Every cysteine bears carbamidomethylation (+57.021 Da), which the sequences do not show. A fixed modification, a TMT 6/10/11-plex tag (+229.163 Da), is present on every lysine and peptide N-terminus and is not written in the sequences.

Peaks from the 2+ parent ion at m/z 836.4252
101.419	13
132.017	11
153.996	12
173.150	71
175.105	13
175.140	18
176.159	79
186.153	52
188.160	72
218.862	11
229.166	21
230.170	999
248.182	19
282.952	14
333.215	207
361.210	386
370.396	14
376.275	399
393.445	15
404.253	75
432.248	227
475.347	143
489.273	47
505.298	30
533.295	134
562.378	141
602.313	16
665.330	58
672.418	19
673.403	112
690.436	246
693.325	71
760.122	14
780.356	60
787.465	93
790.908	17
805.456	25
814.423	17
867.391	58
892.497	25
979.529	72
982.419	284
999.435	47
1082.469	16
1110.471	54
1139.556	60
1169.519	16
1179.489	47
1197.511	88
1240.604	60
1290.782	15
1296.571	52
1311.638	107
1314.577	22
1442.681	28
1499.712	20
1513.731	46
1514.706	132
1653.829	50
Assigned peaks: 376.275 (y1); 475.347 (y2); 562.378 (y3); 690.436 (y4); 805.456 (y5); 892.497 (y6); 979.529 (y7); 1139.556 (y8); 1240.604 (y9); 1311.638 (y10); 361.210 (b1); 432.248 (b2); 533.295 (b3); 693.325 (b4); 780.356 (b5); 867.391 (b6); 982.419 (b7); 1110.471 (b8); 1197.511 (b9); 1296.571 (b10); 672.418 (y4-H2O); 673.403 (y4-NH3); 1179.489 (b9-H2O); 333.215 (a1); 404.253 (a2); 505.298 (a3); 665.330 (a4); 1169.519 (a9); 230.170 (intact tag)
ID: MATCSSDQSVK (confidence 99%)
Modifications: only the fixed ones | Molecular formula: C62[13C]8H120N16[15N]2O24S2 | Theoretical neutral mass: 1670.8373 Da | Mass error: -0.9 ppm | From protein: Nucleoporin SEH1 (SEH1L, Q96EE3)

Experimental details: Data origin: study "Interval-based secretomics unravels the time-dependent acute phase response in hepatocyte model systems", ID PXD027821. The sample under study is from Homo sapiens. Proteolytic enzyme: trypsin. Recorded on Q Exactive.